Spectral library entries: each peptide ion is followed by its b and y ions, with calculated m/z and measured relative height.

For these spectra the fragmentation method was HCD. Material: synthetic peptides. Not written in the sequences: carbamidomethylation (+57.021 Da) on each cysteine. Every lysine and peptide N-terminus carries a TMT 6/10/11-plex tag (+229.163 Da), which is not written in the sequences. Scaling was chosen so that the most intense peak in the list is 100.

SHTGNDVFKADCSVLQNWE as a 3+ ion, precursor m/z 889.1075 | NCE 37
	148.060 | 3 y1
	278.158 | 5 b3^2+
	306.669 | 3 b4^2+
	317.202 | 19 b1
	334.140 | 28 y2
	363.690 | 9 b5^2+
	421.204 | 100 b6^2+
	448.183 | 5 y3
	454.261 | 28 b2
	470.738 | 35 b7^2+
	555.309 | 14 b3
	612.330 | 7 b4
	722.901 | 54 b9^2+
	726.373 | 10 b5
	758.420 | 26 b10^2+
	815.933 | 93 b11^2+
	841.400 | 42 b6
	895.948 | 29 b12^2+
	939.464 | 68 b13^2+
	940.469 | 26 b7
	988.999 | 60 b14^2+
	1045.541 | 33 b15^2+
	1087.537 | 6 b8
	1109.570 | 15 b16^2+
	1166.591 | 12 b17^2+

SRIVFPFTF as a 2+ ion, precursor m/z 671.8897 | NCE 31
	166.086 | 100 y1
	267.134 | 44 y2
	416.766 | 48 b5^2+
	465.292 | 72 b6^2+
	511.255 | 28 y4
	538.826 | 76 b7^2+
	589.350 | 96 b8^2+
	685.456 | 21 b4
	832.524 | 60 b5
	1076.645 | 46 b7
	1177.693 | 18 b8

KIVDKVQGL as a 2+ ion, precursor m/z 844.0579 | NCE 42
	132.102 | 2 y1
	457.807 | 13 b4^2+
	587.428 | 80 b1
	636.436 | 42 b5^2+
	685.971 | 17 b6^2+
	700.512 | 29 b2
	750.000 | 16 b7^2+
	773.508 | 38 y5
	778.511 | 6 b8^2+
	799.581 | 18 b3
	888.535 | 10 y6
	914.608 | 100 b4
	987.604 | 11 y7
	1100.688 | 9 y8

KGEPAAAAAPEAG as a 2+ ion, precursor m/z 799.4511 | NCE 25
	373.172 | 57 y4
	444.209 | 10 y5
	506.813 | 4 b6^2+
	515.246 | 1 y6
	542.332 | 8 b7^2+
	577.850 | 26 b8^2+
	587.428 | 1 b1
	613.369 | 100 b9^2+
	661.895 | 2 b10^2+
	726.417 | 28 b11^2+
	761.935 | 31 b12^2+
	773.492 | 6 b3
	825.410 | 2 y10
	941.582 | 1 b5
	1012.619 | 3 b6
	1083.656 | 5 b7
	1154.693 | 10 b8
	1225.730 | 46 b9

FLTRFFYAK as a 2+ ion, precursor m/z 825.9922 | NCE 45
	374.239 | 2 b4^2+
	376.276 | 42 y1
	377.239 | 100 b1
	447.313 | 22 y2
	490.323 | 63 b2
	581.335 | 2 y7^2+
	591.370 | 30 b3
	610.376 | 15 y3
	747.471 | 15 b4
	757.445 | 13 y4
	894.540 | 2 b5
	904.513 | 12 y5
	1041.608 | 3 b6
	1060.614 | 2 y6
	1161.662 | 2 y7
	1204.672 | 5 b7
	1274.746 | 4 y8
	1275.709 | 5 b8

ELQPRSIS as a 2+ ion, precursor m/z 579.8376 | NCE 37
	219.134 | 5 y2
	359.213 | 31 b1
	427.258 | 56 b5^2+
	462.267 | 15 y4
	470.774 | 40 b6^2+
	472.297 | 26 b2
	527.316 | 35 b7^2+
	559.320 | 21 y5
	600.355 | 100 b3
	687.378 | 7 y6
	697.408 | 3 b4
	800.462 | 30 y7

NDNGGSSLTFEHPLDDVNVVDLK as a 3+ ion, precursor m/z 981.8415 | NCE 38
	344.213 | 11 b1
	376.276 | 100 y1
	459.240 | 26 b2
	489.360 | 74 y2
	604.387 | 34 y3
	703.455 | 37 y4
	744.849 | 20 b12^2+
	774.358 | 11 b6
	802.524 | 11 y5
	861.390 | 17 b7
	916.567 | 20 y6
	964.945 | 6 b16^2+
	974.474 | 20 b8
	1015.635 | 11 y7
	1075.522 | 26 b9
	1130.662 | 9 y8
	1222.590 | 11 b10
	1351.633 | 34 b11
	1455.826 | 20 y11

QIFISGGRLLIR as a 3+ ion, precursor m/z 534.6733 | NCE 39
	120.081 | 61 immonium F
	175.119 | 100 y1
	288.203 | 7 y2
	335.740 | 2 y5^2+
	358.229 | 48 b1
	364.250 | 2 y6^2+
	392.761 | 6 y7^2+
	401.287 | 9 y3
	436.277 | 6 y8^2+
	471.313 | 79 b2
	492.819 | 6 y9^2+
	514.371 | 19 y4
	544.824 | 23 b8^2+
	566.353 | 15 y10^2+
	601.366 | 11 b9^2+
	618.381 | 58 b3
	622.896 | 22 y11^2+
	657.908 | 32 b10^2+
	714.450 | 22 b11^2+
	731.465 | 10 b4
	784.515 | 1 y7
	818.497 | 2 b5
	871.547 | 4 y8
	932.540 | 1 b7
	984.631 | 2 y9
	1131.700 | 2 y10
	1244.784 | 1 y11

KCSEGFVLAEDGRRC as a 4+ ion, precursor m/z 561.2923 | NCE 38
	179.048 | 14 y1
	274.640 | 100 y4^2+
	294.218 | 5 b1^2+
	332.153 | 20 y5^2+
	335.150 | 4 y2
	374.233 | 4 b2^2+
	417.749 | 4 b3^2+
	432.193 | 2 y7^2+
	482.270 | 8 b4^2+
	488.735 | 3 y8^2+
	510.781 | 32 b5^2+
	538.269 | 4 y9^2+
	548.272 | 3 y4
	584.315 | 74 b6^2+
	587.428 | 2 b1
	611.803 | 2 y10^2+
	633.849 | 49 b7^2+
	636.673 | 4 b13^3+
	640.314 | 5 y11^2+
	690.391 | 20 b8^2+
	704.836 | 2 y12^2+
	725.910 | 5 b9^2+
	748.352 | 4 y13^2+
	790.431 | 3 b10^2+
	828.367 | 6 y14^2+
	847.945 | 10 b11^2+

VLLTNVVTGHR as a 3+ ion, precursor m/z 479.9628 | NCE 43
	156.593 | 2 y2^2+
	175.119 | 45 y1
	185.103 | 2 y3^2+
	235.627 | 3 y4^2+
	312.178 | 6 y2
	329.239 | 61 b1
	369.199 | 19 y3
	442.323 | 100 b2
	470.247 | 63 y4
	555.407 | 51 b3
	569.315 | 36 y5
	656.454 | 20 b4
	668.384 | 6 y6
	770.497 | 23 b5
	782.427 | 3 y7
	869.566 | 2 b6

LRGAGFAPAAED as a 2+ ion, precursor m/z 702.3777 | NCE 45
	134.045 | 30 y1
	263.087 | 8 y2
	334.124 | 4 y3
	343.254 | 18 b1
	405.162 | 2 y4
	416.256 | 57 b6^2+
	451.774 | 100 b7^2+
	499.355 | 16 b2
	500.301 | 87 b8^2+
	502.214 | 10 y5
	535.819 | 41 b9^2+
	556.377 | 3 b3
	571.338 | 3 b10^2+
	627.414 | 4 b4
	684.435 | 27 b5
	831.504 | 54 b6
	902.541 | 65 b7
	999.594 | 4 b8
	1070.631 | 6 b9